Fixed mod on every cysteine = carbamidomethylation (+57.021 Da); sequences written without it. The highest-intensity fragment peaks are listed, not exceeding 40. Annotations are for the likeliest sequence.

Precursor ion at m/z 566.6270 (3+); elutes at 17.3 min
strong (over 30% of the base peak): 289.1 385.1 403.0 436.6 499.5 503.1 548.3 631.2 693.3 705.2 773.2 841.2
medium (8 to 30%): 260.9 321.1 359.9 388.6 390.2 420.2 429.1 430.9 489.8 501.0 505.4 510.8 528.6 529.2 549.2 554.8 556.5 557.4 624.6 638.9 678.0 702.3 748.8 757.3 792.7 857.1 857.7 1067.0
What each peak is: 289.1 (y2 +NR); 503.1 (y4 +VD); 631.2 (y5 +K); 429.1 (y7^2+ +PE); 510.8 (y8^2+ +Y); 624.6 (y10^2+ +DL); 693.3 (y11^2+ +H); 757.3 (y12^2+ +Q); 505.4 (y12^3+); 792.7 (y13^2+ +A); 529.2 (y13^3+); 841.2 (b7); 705.2 (b12^2+); 420.2 (y7-H2O^2+); 638.9 (b11-H2O^2+)
Putative peptide: LAQHDLYPEKVDNR
Match probability: 99%
Mods: none
Calculated monoisotopic mass: 1696.8533 Da
Intensity explained: 47%
Species: Trichococcus patagoniensis
Observed mass: 1696.859 Da
Stretches of unproven order: D5-L6, P8-E9, V11-D12, N13-R14

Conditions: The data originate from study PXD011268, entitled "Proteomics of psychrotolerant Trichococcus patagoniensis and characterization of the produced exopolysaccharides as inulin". Origin (species): Trichococcus patagoniensis. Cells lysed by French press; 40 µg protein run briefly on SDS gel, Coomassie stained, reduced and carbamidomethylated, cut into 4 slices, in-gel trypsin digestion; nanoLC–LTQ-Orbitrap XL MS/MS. Conditions of this sample: strain: DSM 18806T; material: cells; treatment: growth at 0 °C; extract: French press lysate, in-gel tryptic digest; fraction: gel slice d. The proteins had been digested by trypsin. Fragment ions were generated by CID. The fragment scans are low resolution (about ±0.5 m/z).